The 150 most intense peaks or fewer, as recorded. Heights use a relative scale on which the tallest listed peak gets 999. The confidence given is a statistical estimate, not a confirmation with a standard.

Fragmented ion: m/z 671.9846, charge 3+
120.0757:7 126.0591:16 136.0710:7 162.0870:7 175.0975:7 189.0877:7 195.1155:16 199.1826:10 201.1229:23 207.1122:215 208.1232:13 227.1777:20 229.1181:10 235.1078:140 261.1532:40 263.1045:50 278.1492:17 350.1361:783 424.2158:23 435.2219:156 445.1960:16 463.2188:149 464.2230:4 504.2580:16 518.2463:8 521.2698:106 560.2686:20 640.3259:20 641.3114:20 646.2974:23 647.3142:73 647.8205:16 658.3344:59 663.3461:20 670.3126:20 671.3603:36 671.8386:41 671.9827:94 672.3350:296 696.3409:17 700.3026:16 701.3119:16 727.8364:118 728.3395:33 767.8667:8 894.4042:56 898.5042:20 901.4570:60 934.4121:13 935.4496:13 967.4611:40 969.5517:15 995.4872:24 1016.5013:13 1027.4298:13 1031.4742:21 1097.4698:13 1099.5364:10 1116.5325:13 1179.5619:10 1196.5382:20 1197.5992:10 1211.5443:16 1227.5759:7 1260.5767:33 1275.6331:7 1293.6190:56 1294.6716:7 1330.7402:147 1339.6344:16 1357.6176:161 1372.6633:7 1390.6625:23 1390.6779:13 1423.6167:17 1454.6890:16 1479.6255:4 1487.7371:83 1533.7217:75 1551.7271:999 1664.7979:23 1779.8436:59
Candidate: SFDIPPPPM(+15.99)DKDHPYNK 0.99
Modifications: oxidation on M9
Formula: C91H132N22O28S
Monoisotopic mass: 2012.9302 Da
Precursor error: +0.9 ppm
Matched intensity: 74%
Protein match: Phosphoglycerate mutase (pgam2, A0A8P4GI10)
Species: Dicentrarchus labrax
Order not shown by the fragments: S1-F2, P8-D10, K11-D12
Peak labels:
mz,ion
201.1229,int. DI-CO
207.1122,a2+
229.1181,int. DI
235.1078,b2+
261.1532,y2+
263.1045,int. FD
350.1361,b3+
424.2158,y3+
435.2219,a4+
463.2188,b4+
464.2230,b4+ M+1
521.2698,y4+
560.2686,b5+
641.3114,y5-NH3+
658.3344,y5+
670.3126,y11-H2O++
671.9827,parent+++
727.8364,y12++
728.3395,y12++ M+1
767.8667,y13-NH3++
901.4570,y7+
934.4121,b16++
1260.5767,y10+
1293.6190,y11-CH4SO+
1339.6344,y11-H2O+
1357.6176,y11+
1390.6779,y12-CH4SO+
1454.6890,y12+
1487.7371,y13-CH4SO+
1533.7217,y13-H2O+
1551.7271,y13+
1664.7979,y14+
1779.8436,y15+

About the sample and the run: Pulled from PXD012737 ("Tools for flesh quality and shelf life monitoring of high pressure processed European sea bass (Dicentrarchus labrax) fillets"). Sample organism: Dicentrarchus labrax. Conditions of this sample: run type: pooled QC. Proteolytic enzyme: trypsin. Source instrument: TripleTOF 5600.